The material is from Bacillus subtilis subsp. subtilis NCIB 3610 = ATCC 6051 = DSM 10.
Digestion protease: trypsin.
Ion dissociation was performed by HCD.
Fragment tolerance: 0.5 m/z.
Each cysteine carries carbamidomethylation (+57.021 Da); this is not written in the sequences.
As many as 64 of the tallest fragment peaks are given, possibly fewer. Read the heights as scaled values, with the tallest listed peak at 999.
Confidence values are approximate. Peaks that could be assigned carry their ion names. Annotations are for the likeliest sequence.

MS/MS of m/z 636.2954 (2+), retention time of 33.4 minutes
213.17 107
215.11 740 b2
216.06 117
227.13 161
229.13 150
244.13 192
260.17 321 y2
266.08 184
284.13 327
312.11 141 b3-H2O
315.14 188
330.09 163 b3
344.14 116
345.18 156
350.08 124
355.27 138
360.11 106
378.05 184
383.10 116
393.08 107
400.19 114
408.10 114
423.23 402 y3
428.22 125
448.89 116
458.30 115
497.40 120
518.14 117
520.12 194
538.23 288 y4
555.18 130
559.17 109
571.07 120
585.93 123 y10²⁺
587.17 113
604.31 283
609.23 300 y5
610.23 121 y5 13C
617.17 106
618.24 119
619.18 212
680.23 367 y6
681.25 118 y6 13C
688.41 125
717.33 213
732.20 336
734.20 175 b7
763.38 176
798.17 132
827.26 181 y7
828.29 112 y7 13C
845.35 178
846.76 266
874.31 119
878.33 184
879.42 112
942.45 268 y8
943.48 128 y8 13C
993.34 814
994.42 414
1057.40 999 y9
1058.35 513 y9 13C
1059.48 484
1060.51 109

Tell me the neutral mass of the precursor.
1270.576 Da = 2 × (m/z − 1.00728).

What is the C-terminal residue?
K, that is, lysine.

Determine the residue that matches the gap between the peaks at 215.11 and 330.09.
The separation is 114.98, consistent with aspartate (D) at residue mass 115.03.

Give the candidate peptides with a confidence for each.
TLDDM(ox)AADYIK (99%)

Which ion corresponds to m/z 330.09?
Ion b3 is the peak at m/z 330.09: the first 3 residues (TLD), charge 1+.

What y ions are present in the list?
y2, y3, y4, y5, y6, y7, y8, y9 and y10.

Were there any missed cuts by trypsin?
It has none.

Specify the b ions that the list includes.
b2, b3 and b7.